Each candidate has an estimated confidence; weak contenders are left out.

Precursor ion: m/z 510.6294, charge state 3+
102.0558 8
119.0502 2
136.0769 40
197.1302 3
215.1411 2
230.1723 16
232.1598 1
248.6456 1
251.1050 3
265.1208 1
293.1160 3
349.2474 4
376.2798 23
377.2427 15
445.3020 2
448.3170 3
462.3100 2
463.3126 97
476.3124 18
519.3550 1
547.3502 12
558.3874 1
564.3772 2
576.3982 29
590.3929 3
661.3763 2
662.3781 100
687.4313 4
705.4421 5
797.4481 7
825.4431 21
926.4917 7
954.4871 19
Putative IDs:
1) [+229.1629]-FVADYEISK[+229.1629] (high, 99%)
Mass error: +7.9 ppm
Share of listed intensity explained: 96%
Precursor neutral mass: 1528.866 Da
Order not shown by the fragments: none
Ions assigned:
376.2798,y1
463.3126,y2
232.1598,y2(2+)
576.3982,y3
705.4421,y4
377.2427,b1
476.3124,b2
547.3502,b3
662.3781,b4
825.4431,b5
954.4871,b6
445.3020,y2-H2O
558.3874,y3-H2O
687.4313,y4-H2O
349.2474,a1
448.3170,a2
519.3550,a3
797.4481,a5
926.4917,a6
265.1208,internal YE-CO
293.1160,internal YE
102.0558,Imm-E
136.0769,Imm-Y
230.1723,whole tag

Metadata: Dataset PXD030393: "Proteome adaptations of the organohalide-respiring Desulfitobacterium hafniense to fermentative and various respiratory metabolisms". This one is from Desulfitobacterium hafniense DCB-2. Experimental condition: strain: DCB-2; material: cells; extract: OFF-Gel peptide fraction; fraction: 02. Enzymatic digestion was performed using trypsin. Precursors were fragmented using HCD; instrument: Orbitrap Fusion Lumos.